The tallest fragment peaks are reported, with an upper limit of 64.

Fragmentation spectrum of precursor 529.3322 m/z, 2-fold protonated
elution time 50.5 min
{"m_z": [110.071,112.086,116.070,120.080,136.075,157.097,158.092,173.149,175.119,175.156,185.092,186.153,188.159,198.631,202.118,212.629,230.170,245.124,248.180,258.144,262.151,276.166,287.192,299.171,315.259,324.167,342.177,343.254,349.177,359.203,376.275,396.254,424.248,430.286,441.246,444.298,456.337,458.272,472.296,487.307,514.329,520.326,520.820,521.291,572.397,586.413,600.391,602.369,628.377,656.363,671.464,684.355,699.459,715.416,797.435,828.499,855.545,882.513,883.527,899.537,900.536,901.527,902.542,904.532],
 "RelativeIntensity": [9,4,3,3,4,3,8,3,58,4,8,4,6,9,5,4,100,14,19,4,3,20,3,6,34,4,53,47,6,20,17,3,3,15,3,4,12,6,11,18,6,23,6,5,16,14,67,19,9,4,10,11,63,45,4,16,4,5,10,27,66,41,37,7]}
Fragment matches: 175.119 y1, 262.151 y2, 359.203 y3, 458.272 y4, 628.377 y6, 343.254 b1, 430.286 b2, 487.307 b3, 600.391 b4, 699.459 b5, 158.092 y1-NH3, 245.124 y2-NH3, 342.177 y3-NH3, 441.246 y4-NH3, 315.259 a1, 572.397 a4, 671.464 a5, 520.326 p-H2O++, 520.820 p-NH3++, 157.097 PS-CO internal, 185.092 PS internal, 258.144 SGL internal, 112.086 immonium R-NH3, 230.170 cleaved tag
Peptide: (+229.16)-ISGLVPSR
Confidence in the match: 0.99
Explained intensity: 55%; Bond coverage: 7 of 7; Protein match: Transmembrane protein 107 (Tmem107, Q9CPV0); Residues: 4-11; Order taken from the database: none

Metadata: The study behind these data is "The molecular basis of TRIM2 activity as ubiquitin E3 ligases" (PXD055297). Species listed for the study: Homo sapiens and Mus musculus. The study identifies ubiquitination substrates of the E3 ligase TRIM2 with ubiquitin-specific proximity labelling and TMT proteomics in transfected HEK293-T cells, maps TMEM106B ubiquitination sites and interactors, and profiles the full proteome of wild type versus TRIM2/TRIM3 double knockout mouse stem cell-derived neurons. Conditions of this sample: method: TMT isobaric labelling, high pH reversed-phase fractionation, nanoLC-MS/MS DDA; fraction: fraction 3. Proteolytic enzyme: trypsin. For these spectra the fragmentation method was HCD.